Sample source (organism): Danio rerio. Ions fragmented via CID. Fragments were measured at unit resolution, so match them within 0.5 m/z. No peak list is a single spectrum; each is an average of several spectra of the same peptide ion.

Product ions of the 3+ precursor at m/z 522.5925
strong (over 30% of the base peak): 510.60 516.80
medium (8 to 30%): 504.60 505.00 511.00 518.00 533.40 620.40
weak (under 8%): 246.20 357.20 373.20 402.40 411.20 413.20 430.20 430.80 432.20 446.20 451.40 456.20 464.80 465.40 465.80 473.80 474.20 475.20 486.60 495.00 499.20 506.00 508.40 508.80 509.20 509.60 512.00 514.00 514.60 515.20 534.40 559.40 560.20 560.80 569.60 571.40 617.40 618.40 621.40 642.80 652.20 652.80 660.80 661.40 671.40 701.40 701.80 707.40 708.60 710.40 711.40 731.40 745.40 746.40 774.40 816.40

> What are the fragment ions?
y2	246.20
y3-H2O	357.20
y4	446.20
y9++	504.60
precursor-H2O+++	516.80
y5	533.40
y5 M+1	534.40
b5	559.40
y6	620.40
y6 M+1	621.40
y7	707.40
y7 M+1	708.60
b6	745.40
b6 M+1	746.40

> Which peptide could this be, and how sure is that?
KLGEMWNSSSAEVK
Posterior probability: 0.99
Runners-up: n/a

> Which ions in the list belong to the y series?
y2, y4, y5, y6, y7 and y9.

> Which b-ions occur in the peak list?
b5 and b6.

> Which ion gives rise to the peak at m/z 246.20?
The ion y2 gives the peak at m/z 246.20; it corresponds to the last 2 residues (VK), charge 1+.